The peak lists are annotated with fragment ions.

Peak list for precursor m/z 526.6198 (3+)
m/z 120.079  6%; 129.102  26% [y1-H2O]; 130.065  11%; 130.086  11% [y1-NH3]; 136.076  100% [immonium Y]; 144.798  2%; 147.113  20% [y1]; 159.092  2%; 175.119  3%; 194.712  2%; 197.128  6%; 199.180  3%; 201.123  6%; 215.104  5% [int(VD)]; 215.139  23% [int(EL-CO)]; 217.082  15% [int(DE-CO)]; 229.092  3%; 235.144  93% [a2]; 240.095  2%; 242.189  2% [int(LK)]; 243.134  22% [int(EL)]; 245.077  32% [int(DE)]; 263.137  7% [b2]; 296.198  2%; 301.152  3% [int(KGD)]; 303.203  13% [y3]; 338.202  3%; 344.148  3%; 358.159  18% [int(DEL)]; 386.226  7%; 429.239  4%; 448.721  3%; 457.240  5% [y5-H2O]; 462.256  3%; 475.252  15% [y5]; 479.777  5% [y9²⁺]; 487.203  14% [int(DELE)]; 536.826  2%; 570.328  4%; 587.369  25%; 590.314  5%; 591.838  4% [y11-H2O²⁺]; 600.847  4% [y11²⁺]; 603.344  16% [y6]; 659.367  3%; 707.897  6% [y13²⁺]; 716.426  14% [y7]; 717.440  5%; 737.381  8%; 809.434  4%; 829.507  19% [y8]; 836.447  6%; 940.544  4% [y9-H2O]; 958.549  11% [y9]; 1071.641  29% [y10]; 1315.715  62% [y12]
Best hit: YVDELEILKGDGVK
Estimated probability: 99%
PTMs: none
Elemental formula: C71H116N16O24
Calculated monoisotopic mass: 1576.8348 Da
Error: +1.7 ppm
Matched intensity: 82%
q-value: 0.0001
Protein match: Rhoptry neck protein 5 (PF3D7_0817700, C0H4V4)
Precursor neutral mass: 1576.838 Da
Order taken from the database: G10-D11, G12-V13

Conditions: The origin of the sample is Plasmodium falciparum 3D7. The sample: strain: 3D7; material: schizont-stage parasites (saponin-lysed infected erythrocytes); treatment: vehicle (DMSO); time: 11 hours labelling, 34 to 45 hours post-invasion; medium: RPMI 1640 with Albumax II; extract: YnMyr-labelled proteins, neutravidin enriched. The proteins had been digested by trypsin. Instrument = Q Exactive.